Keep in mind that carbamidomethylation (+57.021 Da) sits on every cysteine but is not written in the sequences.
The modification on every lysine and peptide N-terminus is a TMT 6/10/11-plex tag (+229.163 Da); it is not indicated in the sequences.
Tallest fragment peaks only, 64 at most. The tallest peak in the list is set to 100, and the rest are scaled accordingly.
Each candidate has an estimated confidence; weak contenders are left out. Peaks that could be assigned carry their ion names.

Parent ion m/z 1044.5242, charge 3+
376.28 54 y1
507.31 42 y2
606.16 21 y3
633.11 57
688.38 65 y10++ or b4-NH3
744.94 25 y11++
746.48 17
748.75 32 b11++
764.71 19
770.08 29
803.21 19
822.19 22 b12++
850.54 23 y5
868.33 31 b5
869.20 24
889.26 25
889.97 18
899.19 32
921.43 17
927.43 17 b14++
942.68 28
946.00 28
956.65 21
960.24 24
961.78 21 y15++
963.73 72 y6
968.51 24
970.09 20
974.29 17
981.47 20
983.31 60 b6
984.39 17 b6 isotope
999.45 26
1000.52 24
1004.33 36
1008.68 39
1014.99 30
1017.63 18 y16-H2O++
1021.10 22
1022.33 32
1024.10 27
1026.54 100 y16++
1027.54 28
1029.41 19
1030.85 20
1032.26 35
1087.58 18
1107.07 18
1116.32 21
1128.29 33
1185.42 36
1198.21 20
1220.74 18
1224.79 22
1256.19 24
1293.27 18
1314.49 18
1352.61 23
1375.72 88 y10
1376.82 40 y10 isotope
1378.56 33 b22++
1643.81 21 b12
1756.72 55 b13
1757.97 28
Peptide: VFQTYDPEDN[+0.9840]GFIPDSLLEDVMK - fairly high
Precursor error: +1.4 ppm; Explained intensity: 44%; Bonds covered: 13 of 22; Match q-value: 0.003; Protein match: Ubiquitin carboxyl-terminal hydrolase MINDY-3 (MINDY3, Q9H8M7); Location: 311-333; Taxon: Homo sapiens; Measured neutral mass: 3130.551 Da

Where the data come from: The sample analysed here came from Homo sapiens. Sample conditions: material: cells (streptavidin-enriched proximity-labeled proteins); genotype: doxycycline-inducible AT1R-APEX overexpression; extract: biotin-streptavidin enrichment; method: TMT multiplexed labeling, Orbitrap. The peptides come from proteins digested with trypsin. Frag. method: CID. Fragment m/z values are accurate only to about 0.5.